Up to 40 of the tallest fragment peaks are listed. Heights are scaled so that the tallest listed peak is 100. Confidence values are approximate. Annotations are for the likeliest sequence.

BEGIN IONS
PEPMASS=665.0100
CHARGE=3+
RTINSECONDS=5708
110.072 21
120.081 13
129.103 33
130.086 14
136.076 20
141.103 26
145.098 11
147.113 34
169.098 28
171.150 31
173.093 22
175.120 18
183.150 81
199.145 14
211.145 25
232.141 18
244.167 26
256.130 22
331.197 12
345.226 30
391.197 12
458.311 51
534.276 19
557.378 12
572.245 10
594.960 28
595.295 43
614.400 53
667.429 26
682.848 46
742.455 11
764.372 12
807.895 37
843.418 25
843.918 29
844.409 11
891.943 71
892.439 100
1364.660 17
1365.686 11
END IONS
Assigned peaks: 147.113 y1, 244.167 y2, 331.197 y3, 534.276 y9²⁺, 682.848 y12²⁺, 764.372 y13²⁺, 807.895 y14²⁺, 843.418 y15²⁺, 891.943 y16²⁺, 594.960 y16³⁺, 211.145 b2, 129.103 y1-H2O, 130.086 y1-NH3, 183.150 a2, 256.130 internal PAS, 136.076 imm(Y), 595.295 y16³⁺ 13C, 843.918 y15²⁺ 13C, 892.439 y16²⁺ 13C
Match: PLPASYPAEPREPQESPK
Chance of being right: 0.99
Molecular formula: C89H137N23O29
Mass error: +6.5 ppm
Bond coverage: 9 of 17
From protein: Junctional cadherin 5-associated protein (JCAD, Q9P266)
Location: 987-1004
Protein's organism: Homo sapiens
Neutral mass: 1992.008 Da
Residues the ladder does not order: P1-L2, P7-E9, P10-E15

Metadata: Sample source (organism): Homo sapiens. Sample conditions: material: cells; extract: HLA class I bound peptides (immunoprecipitation); fraction: SCX fraction 2. Fragmentation method: HCD.